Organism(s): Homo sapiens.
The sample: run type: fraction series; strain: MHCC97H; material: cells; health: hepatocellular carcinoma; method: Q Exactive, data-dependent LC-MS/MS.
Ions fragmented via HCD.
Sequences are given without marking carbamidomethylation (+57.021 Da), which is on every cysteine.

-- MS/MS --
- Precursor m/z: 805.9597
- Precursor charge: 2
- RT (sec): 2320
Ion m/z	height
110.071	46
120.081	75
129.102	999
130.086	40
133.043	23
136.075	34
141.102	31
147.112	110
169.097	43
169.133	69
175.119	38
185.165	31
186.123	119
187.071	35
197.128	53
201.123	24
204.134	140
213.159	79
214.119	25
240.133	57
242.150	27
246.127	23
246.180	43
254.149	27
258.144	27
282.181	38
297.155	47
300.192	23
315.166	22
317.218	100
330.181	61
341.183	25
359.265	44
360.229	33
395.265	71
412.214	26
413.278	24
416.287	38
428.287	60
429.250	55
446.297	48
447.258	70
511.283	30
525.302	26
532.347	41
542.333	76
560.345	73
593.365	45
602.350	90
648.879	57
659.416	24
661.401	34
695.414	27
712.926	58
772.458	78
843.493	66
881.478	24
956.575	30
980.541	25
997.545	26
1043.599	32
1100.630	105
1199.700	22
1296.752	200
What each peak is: y1 at 147.112, y2 at 204.134, y3 at 317.218, y4 at 416.287, y6 at 602.350, y8 at 772.458, y9 at 843.493, y10 at 956.575, y11 at 1043.599, y12 at 1100.630, y13 at 1199.700, y14 at 1296.752, y14^2+ at 648.879, y15^2+ at 712.926, b2 at 187.071, b3 at 315.166, b4 at 412.214, b5 at 511.283, y1-18 at 129.102, y1-17 at 130.086, y2-18 at 186.123, y3-17 at 300.192, b3-18 at 297.155, internal GSL-18 at 240.133, internal LAG at 242.150, internal PVG at 254.149, internal GSL at 258.144, internal PVGS at 341.183, internal PVGSLA at 525.302
Candidates, best first:
- GEKPVGSLAGIGEVLGK [99%]
Modifications: none
Elemental formula: C71H123N19O23
Bond coverage: 13 of 16
Protein: Barrier-to-autointegration factor (BANF1, O75531)
Organism: Homo sapiens
Neutral mass: 1609.905 Da
Residues whose order the peaks leave open: G1-E2, G10-I11, G12-E13